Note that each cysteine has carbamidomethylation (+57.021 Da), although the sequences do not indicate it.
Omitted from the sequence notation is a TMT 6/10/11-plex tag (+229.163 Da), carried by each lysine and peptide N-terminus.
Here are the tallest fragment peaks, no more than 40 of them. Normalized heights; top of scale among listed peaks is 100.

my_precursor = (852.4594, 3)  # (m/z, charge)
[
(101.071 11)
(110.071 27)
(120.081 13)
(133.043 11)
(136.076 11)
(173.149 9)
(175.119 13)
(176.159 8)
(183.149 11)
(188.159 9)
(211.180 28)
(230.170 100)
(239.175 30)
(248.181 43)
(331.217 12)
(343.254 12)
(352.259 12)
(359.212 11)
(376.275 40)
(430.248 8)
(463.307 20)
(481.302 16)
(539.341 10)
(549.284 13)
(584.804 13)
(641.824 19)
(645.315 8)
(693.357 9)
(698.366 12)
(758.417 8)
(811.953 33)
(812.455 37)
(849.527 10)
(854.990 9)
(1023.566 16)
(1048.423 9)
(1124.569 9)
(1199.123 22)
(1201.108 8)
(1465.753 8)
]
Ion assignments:
376.275 → y1
463.307 → y2
693.357 → y4
343.254 → b1
549.284 → b8 2+
584.804 → b9 2+
641.824 → b10 2+
698.366 → b11 2+
101.071 → Imm-Q
110.071 → Imm-H
230.170 → tag ion
Peptide: IHAATMENANILLQIDN[Deamidated]SK
How sure: 0.75
Alternatives: other (0.25)
Observed mass: 2554.356 Da

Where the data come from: The sample was prepared from Oreochromis niloticus niloticus. The peptides come from proteins digested with trypsin. Instrument and fragmentation method: Q Exactive, HCD.